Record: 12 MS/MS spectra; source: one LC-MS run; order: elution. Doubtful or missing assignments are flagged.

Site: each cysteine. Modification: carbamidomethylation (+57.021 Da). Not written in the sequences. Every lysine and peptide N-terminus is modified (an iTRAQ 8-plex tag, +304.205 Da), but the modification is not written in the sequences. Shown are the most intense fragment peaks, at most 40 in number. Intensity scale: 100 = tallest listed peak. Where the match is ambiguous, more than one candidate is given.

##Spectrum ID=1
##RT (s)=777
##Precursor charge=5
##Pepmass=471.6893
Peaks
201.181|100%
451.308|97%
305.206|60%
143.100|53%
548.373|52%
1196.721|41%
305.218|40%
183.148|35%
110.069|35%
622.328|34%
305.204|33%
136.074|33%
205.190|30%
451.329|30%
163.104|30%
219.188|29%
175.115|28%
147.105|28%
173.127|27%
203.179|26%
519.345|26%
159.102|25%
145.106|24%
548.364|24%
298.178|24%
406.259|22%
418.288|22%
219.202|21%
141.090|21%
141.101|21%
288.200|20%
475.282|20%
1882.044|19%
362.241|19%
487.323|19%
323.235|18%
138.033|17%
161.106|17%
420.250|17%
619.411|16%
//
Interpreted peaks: b1 = 406.259, b2-H2O = 475.282, y2 = 548.373, y3 = 619.411, b3 = 622.328, b6 = 1196.721
Peptide matches:
1. TSEAAKPISLEAPK (0.90)
PTMs: only the fixed ones

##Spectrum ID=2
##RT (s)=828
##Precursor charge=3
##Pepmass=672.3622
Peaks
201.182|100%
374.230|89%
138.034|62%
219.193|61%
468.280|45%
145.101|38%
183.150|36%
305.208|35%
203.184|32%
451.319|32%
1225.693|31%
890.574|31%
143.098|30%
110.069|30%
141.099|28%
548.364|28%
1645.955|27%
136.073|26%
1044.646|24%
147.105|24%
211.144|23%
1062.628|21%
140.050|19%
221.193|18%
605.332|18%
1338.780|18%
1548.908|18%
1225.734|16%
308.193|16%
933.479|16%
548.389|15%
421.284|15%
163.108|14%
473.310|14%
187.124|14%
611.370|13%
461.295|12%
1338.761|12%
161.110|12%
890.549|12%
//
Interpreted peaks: imm. H = 110.069, imm. Y = 136.073, y1 = 451.319, b1 = 468.280, b2 = 605.332, b5 = 933.479
Peptide matches:
1. YHAEQFGLQDAK (0.90)
PTMs: only the fixed ones

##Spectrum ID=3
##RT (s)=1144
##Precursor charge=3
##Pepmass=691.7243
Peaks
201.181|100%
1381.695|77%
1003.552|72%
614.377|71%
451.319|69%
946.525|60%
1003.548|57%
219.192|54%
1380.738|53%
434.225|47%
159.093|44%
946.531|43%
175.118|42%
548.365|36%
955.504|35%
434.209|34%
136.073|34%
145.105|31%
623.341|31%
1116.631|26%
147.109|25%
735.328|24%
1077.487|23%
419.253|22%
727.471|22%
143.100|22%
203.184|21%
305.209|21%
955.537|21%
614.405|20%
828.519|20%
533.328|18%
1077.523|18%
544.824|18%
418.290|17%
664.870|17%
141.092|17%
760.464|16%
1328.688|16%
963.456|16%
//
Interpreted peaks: imm. Y = 136.073, y1 = 451.319, y2 = 614.377, b9(2+) = 623.341, y3 = 727.471, b4 = 760.464, y4 = 828.519, b6 = 946.525, b7 = 1003.548, b8 = 1116.631
Peptide matches:
1. RGIEADGIETLYK (0.99)
PTMs: only the fixed ones; Protein's organism: Arachis hypogaea

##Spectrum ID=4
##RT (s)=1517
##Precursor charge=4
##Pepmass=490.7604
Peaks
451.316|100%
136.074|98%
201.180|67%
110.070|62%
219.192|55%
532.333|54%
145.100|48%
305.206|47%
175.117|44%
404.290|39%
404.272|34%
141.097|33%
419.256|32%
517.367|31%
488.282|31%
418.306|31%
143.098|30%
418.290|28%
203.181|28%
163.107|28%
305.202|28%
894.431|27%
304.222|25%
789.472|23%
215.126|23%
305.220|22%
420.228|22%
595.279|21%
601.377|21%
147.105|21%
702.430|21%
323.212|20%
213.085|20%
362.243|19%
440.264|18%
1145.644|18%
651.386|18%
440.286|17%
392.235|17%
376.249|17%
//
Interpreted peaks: imm. Y = 136.074, y1 = 175.117, b2 = 517.367, y4 = 595.279, b8-H2O = 1145.644
Peptide matches:
1. VILAYSDPSDEYQR (0.60)

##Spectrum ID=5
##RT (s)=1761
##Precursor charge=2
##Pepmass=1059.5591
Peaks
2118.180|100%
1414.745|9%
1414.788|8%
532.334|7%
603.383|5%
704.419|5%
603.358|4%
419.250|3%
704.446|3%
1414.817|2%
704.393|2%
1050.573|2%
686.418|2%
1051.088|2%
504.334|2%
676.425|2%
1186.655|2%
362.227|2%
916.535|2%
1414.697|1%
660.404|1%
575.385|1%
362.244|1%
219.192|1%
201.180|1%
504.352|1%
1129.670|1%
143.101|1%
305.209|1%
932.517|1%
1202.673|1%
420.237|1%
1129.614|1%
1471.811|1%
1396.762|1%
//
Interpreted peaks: tag ion = 305.209, b1 = 362.227, b2 = 419.250, a3 = 504.352, b3 = 532.334, a4 = 575.385, b4 = 603.383, a5 = 676.425, b5-H2O = 686.418, b5 = 704.419, y8 = 916.535, b7 = 932.517, p-H2O(2+) = 1050.573, p-NH3(2+) = 1051.088, y11 = 1129.614, y12 = 1186.655, b11 = 1202.673, y14-H2O = 1396.762, y14 = 1414.745, b14-H2O = 1471.811
Peptide matches:
1. GGLATPMGGGVSSLNVQLR (0.90)
PTMs: only the fixed ones; Protein's organism: Arachis hypogaea

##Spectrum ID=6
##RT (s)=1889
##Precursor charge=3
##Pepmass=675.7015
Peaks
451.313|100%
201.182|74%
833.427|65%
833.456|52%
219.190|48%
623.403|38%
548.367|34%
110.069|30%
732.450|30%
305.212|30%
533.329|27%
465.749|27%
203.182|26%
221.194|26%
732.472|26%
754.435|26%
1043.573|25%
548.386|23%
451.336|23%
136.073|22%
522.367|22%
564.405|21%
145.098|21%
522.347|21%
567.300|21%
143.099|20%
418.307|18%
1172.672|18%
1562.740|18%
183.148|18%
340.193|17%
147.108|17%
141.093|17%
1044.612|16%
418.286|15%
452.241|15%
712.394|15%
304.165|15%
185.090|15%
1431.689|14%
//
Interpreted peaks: tag ion = 305.212, y1 = 451.313, b1 = 452.241, y2 = 548.367, y4 = 732.450
Peptide matches:
1. M[Oxidation]M[Oxidation]LTFSVFPSPK (0.90)
PTMs: oxidation on M1 and oxidation on M2

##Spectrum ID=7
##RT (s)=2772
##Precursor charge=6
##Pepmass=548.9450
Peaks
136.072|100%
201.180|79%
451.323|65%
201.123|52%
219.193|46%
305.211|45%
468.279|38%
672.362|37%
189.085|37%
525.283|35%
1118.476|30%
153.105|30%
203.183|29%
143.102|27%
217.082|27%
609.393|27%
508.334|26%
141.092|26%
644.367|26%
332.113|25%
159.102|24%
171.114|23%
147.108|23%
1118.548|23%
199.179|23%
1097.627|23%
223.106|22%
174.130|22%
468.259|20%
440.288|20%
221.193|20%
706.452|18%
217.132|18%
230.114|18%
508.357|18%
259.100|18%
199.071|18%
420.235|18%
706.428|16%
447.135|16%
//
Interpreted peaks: int. SED = 332.113, a1 = 440.288, int. SEDD = 447.135, y1 = 451.323, b1 = 468.279, y2 = 508.334, y3 = 609.393, a3 = 644.367, b3 = 672.362, y4 = 706.452, b7 = 1118.476
Peptide matches:
1. YGFSEDDITVLIDTDDSYTQPTGK (0.90)
PTMs: only the fixed ones

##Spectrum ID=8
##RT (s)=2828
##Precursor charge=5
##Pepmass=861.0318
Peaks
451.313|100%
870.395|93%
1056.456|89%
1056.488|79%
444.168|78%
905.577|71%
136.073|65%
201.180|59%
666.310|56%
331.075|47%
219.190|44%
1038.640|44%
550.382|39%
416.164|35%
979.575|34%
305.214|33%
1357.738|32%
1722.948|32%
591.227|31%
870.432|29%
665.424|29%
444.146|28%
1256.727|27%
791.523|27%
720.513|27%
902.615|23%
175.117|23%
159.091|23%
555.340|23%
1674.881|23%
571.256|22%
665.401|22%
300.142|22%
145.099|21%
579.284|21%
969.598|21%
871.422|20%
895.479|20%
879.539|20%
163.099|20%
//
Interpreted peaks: imm. Y = 136.073, imm. W = 159.091, y1 = 175.117, tag ion = 305.214, b5(2+) = 555.340, y5 = 579.284, y6 = 666.310, y8 = 870.395, y24(3+) = 870.432, b19(3+) = 895.479, b4 = 1038.640, y10 = 1056.456, b6 = 1256.727, b7 = 1357.738, b10-H2O = 1674.881
Peptide matches:
1. KVSDAM[Oxidation]TFSTAWDPVRPGIIYTALGEGFSSESTR (0.90)
PTMs: oxidation on M6

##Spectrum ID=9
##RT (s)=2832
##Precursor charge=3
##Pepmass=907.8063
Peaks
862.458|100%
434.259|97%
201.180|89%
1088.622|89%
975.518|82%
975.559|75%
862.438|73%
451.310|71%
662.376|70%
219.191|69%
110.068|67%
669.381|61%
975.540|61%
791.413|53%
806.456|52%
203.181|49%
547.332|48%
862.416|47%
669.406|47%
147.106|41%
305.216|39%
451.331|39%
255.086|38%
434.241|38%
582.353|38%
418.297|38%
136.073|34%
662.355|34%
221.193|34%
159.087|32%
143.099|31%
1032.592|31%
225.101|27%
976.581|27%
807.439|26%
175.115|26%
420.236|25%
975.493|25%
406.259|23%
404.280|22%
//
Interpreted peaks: tag ion = 305.216, a1 = 406.259, b1 = 434.259, y1 = 451.310, b2 = 547.332, y2 = 582.353, b3 = 662.376, y3 = 669.381, b4 = 791.413, y4 = 806.456, b5 = 862.438, b6 = 975.540, b7 = 1088.622
Peptide matches:
1. EIDEALLNSEVDIAVHSMK (0.99)
PTMs: only the fixed ones; Protein's organism: Arachis hypogaea

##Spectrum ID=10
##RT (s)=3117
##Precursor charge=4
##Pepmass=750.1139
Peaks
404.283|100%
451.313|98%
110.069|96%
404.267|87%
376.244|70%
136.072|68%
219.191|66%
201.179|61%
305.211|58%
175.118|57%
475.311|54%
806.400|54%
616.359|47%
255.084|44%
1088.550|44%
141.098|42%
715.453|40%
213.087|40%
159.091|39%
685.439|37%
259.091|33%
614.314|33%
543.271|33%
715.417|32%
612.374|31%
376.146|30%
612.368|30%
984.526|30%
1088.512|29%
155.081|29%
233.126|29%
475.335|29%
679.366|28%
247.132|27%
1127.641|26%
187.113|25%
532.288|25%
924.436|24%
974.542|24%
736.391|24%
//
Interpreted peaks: y1 = 175.118, tag ion = 305.211, b1 = 404.283, y5-CH4SO = 543.271, b3 = 616.359, b4 = 715.417, y10-CH4SO = 1088.512
Peptide matches:
1. VPDVPMPGVAGGMFSVPYDVAGM[Oxidation]PMR (0.25)
2. VPDVPMPGVAGGMFSVPYDVAGMPM[Oxidation]R (0.15)
3. VPDVPM[Oxidation]PGVAGGMFSVPYDVAGMPMR (0.15)
4. VPDVPMPGVAGGM[Oxidation]FSVPYDVAGMPMR (0.10)

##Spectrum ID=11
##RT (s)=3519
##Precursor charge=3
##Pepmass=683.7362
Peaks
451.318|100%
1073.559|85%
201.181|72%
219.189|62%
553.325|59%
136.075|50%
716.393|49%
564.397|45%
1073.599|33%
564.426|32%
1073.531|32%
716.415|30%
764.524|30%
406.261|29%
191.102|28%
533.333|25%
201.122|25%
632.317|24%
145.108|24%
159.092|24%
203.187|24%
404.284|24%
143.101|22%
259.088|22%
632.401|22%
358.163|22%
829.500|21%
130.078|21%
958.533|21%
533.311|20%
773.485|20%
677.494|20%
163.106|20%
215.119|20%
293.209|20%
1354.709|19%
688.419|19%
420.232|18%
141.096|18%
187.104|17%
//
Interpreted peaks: imm. Y = 136.075, int. LED = 358.163, b1 = 406.261, y1 = 451.318, b2 = 553.325, y2 = 564.397, y3 = 677.494, b3 = 716.393, y4 = 764.524, b5 = 958.533, b6 = 1073.559, b9-H2O = 1354.709
Peptide matches:
1. TFYLEDVLSIIK (0.99)
PTMs: only the fixed ones

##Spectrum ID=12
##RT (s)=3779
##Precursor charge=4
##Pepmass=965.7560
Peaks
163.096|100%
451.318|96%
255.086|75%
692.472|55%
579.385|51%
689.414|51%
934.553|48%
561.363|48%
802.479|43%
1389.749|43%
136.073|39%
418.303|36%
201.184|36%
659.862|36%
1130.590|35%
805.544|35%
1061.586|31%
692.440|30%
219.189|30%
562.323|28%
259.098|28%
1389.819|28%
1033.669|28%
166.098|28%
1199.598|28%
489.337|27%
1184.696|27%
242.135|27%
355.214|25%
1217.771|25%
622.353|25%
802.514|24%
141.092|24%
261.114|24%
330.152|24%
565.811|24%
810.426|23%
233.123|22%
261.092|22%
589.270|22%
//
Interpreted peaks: imm. Y = 136.073, b1 = 418.303, y1 = 451.318, b2 = 489.337, y2 = 579.385, b4 = 689.414, y3 = 692.472, b5 = 802.514, y4 = 805.544, y6 = 1033.669, b8 = 1061.586, b9-H2O = 1130.590, y8 = 1217.771, b12 = 1389.749
Peptide matches:
1. IAAELGSDSLGAYVISM[Oxidation]ASNASDVLAVELLQK (0.90)
PTMs: oxidation on M17

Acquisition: Biological source: Arachis hypogaea. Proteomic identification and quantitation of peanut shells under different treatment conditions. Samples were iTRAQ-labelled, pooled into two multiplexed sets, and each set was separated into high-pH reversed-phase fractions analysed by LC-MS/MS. iTRAQ-labelled peptides pooled, fractionated by high-pH (pH 9.8) reversed-phase HPLC on a Prominence system, fractions analysed on a TripleTOF 5600. Experimental condition: run type: fraction series; material: shell; extract: high-pH reversed-phase peptide fraction; itraq channels: mixed treatment conditions. Enzymatic digestion was performed using trypsin. For these measurements the instrument was TripleTOF 5600.